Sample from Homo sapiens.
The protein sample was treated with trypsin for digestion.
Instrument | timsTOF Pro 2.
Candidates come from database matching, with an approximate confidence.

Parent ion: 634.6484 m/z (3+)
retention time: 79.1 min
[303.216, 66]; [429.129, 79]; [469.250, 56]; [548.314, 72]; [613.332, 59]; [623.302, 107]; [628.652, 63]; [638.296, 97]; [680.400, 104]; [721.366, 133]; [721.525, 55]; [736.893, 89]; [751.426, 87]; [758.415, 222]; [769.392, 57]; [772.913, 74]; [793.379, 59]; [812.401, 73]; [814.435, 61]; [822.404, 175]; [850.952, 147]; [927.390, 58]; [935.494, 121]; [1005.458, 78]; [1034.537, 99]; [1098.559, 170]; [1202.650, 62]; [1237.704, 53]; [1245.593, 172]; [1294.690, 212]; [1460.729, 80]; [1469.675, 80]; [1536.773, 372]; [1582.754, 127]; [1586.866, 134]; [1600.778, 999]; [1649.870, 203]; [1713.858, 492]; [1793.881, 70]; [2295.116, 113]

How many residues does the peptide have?
The peptide has 17 residues.

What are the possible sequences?
STIGGQIM(ox)YLTGM(ox)VDKR
Certainty: 99%
Next best: none close

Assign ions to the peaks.
y2	303.216
y10++	623.302
p-H2O+++	628.652
y6	721.366
y7-CH4SO	758.415
y7	822.404
y8	935.494
y9	1098.559
y10	1245.593
y14-CH4SO	1536.773
y14-H2O	1582.754
y14	1600.778
y15-CH4SO	1649.870
y15	1713.858

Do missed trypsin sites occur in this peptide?
It contains 1, located after K16.

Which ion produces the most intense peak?
The signal at m/z 1600.778 corresponds to y14, namely the last 14 residues (GGQIMYLTGMVDKR), charge 1+.